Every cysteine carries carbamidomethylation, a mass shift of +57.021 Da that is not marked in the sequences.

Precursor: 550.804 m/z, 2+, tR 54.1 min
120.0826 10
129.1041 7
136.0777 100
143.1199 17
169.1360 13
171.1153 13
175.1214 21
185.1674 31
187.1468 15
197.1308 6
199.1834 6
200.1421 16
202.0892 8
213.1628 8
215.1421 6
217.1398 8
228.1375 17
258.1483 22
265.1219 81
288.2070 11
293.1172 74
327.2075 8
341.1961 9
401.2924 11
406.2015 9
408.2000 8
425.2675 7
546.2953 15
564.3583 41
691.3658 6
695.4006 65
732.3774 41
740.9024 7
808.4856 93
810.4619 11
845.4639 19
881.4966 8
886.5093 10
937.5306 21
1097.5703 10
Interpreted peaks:
mz,ion
136.08,Imm-Y
175.12,y1
265.12,a2
288.21,y2
293.12,b2
401.29,y3
406.20,b3
408.20,internal IMY
564.36,y4
695.40,y5
808.49,y6
937.53,y7
Peptide: YEIMYIIR [very high, 99%]
Modified residues: none
Chemical formula: C52H81N11O13S
Cleavages seen: 7 of 7
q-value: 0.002
Neutral mass: 1099.593 Da
Residues whose order the peaks leave open: none

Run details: The sample: material: bacterial cells; medium: meat simulation medium; time: exponential growth phase. Digestion protease: trypsin. Acquisition: HCD on Q Exactive HF-X.